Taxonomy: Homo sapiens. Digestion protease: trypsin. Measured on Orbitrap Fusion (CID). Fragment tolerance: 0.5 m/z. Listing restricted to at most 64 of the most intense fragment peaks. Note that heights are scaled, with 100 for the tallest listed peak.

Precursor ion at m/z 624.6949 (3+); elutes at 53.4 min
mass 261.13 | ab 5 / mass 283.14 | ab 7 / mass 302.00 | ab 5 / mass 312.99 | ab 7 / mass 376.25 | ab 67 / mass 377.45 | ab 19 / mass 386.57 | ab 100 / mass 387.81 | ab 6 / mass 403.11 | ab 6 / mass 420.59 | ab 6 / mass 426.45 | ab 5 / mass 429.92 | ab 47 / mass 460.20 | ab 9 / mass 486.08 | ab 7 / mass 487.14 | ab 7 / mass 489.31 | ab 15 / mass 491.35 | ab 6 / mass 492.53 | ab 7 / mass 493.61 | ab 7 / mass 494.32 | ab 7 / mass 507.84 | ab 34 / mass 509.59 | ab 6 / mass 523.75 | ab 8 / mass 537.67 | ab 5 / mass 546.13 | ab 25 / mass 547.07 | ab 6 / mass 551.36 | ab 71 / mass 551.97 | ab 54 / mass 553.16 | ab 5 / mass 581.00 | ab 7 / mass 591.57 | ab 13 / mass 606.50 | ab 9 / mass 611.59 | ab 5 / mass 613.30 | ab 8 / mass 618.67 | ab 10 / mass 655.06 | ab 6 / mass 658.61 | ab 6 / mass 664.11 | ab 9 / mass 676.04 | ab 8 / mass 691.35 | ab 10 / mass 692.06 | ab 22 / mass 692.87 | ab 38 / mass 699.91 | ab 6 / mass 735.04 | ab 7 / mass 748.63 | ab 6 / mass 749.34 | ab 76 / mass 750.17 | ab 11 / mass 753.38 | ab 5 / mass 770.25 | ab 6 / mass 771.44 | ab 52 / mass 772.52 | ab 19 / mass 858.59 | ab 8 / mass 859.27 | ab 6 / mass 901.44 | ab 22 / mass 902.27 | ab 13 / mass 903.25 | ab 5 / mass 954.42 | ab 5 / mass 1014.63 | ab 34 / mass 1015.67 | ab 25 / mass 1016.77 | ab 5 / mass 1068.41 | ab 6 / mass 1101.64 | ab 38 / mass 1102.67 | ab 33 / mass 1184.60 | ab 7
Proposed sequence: (tmt)-FDVYFISPQGLK(tmt)
Match confidence: 0.99
Modifications: a TMT 6/10/11-plex tag on the N-terminus and a TMT 6/10/11-plex tag on K12
Mass error: +1.6 ppm
Explained intensity: 66%
Cleavages seen: 8 of 11
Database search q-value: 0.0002
Source protein: Methyl-CpG-binding domain protein 4 (MBD4, O95243)
Location: 106-117
Taxon: Homo sapiens
Precursor neutral mass: 1871.063 Da
Assignments:
- y1, 376.25
- y5++, 386.57
- y6++, 429.92
- y2, 489.31
- b6++, 507.84
- y3, 546.13
- y3 isotope, 547.07
- b7++, 551.36
- parent-H2O+++, 618.67
- b9++, 664.11
- y10++, 691.35
- y11++, 748.63
- b11++, 749.34
- y5-H2O, 753.38
- y5, 771.44
- y5 isotope, 772.52
- y6, 858.59
- b5, 901.44
- b5 isotope, 902.27
- b6, 1014.63
- b6 isotope, 1015.67
- b7, 1101.64
- b7 isotope, 1102.67